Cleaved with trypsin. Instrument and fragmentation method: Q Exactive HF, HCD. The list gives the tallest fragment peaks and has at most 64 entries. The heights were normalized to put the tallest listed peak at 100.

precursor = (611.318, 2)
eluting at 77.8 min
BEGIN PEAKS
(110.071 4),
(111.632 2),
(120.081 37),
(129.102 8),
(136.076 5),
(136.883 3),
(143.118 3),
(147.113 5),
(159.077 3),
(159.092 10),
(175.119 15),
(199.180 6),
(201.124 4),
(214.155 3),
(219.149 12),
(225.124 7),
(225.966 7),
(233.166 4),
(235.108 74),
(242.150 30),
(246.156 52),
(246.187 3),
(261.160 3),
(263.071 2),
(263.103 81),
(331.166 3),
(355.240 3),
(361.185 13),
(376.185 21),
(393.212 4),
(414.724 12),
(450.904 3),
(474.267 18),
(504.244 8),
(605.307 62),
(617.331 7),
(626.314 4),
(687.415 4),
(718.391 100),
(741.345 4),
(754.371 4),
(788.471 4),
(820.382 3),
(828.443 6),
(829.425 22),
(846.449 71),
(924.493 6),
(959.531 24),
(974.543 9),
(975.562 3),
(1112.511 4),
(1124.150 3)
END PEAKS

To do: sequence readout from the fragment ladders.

The 2+ precursor ion, m/z 611.318, has neutral mass 1220.621 Da.

y ions: C-terminus first, starting mass water plus a proton (19.018):
y1 175.119: +156.101 = R
y2 246.156: +71.037 = A
y3 361.185: +115.029 = D
y4 474.267: +113.082 = L/I
y5 605.307: +131.040 = M
y6 718.391: +113.084 = L/I
y7 846.449: +128.058 = Q
y8 959.531: +113.082 = L/I
How far from the last y ion to MH+? 262.10 = a gap that could be D + F, or M + M

In the b series, reading runs from the N-terminus and begins at a proton (1.007):
b2 263.103: +262.096 = a gap that could be D + F, or M + M
b3 376.185: +113.082 = L/I
b4 504.244: +128.059 = Q
b5 617.331: +113.087 = L/I

What the steps support is <gap 262.096>LQLMLDAR; they leave the rest open. I and L are not distinguished.

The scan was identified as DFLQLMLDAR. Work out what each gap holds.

262.096 Da is DF, whose residues add up to 262.095.
Calculated mass 1220.622 Da; observed 1220.621 Da.

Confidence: 0.99
Fragment annotation: F immonium (120.081); y1 (175.119); int(LQ-CO) (214.155); int(FL-CO) (233.166); a2 (235.108); int(LQ) (242.150); y2 (246.156); int(FL) (261.160); b2 (263.103); y3 (361.185); b3 (376.185); y7-H2O^2+ (414.724); y4 (474.267); b4 (504.244); y5 (605.307); b5 (617.331); y6 (718.391); y7-H2O (828.443); y7-NH3 (829.425); y7 (846.449); y8 (959.531)